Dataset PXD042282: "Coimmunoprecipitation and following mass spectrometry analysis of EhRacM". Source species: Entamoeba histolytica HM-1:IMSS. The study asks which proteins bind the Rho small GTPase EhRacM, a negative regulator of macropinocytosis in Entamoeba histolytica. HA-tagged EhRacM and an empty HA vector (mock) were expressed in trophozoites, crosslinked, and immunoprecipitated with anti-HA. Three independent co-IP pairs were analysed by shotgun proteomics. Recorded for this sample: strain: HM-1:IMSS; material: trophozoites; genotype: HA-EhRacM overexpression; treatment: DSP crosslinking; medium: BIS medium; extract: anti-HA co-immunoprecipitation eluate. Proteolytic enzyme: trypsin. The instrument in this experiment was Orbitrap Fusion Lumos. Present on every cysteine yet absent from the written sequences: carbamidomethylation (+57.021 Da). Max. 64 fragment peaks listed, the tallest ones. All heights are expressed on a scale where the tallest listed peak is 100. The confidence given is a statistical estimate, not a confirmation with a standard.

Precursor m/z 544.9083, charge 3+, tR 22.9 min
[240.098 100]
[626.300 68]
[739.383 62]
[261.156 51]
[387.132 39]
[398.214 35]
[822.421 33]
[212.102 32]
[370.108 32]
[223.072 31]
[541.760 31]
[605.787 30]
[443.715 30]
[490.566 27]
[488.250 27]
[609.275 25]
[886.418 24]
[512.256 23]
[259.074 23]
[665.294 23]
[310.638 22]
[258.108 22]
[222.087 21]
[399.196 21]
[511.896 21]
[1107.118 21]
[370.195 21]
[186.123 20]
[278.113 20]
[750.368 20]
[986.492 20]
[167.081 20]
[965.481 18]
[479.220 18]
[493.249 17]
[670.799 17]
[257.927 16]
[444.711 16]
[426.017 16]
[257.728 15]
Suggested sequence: EQM[+15.9949]ENVM[+15.9949]INNHNK, firm
Mods: oxidation on M3 and oxidation on M7
Error: -0.1 ppm
Intensity explained: 54%
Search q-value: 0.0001
What each peak is: 261.156 y2 | 398.214 y3 | 512.256 y4 | 626.300 y5 | 739.383 y6 | 370.195 y6^2+ | 886.418 y7 | 443.715 y7^2+ | 493.249 y8^2+ | 258.108 b2 | 609.275 y5-17 | 822.421 y7-64 | 541.760 y9-17^2+ | 605.787 y10-18^2+ | 240.098 b2-18 | 387.132 b3-18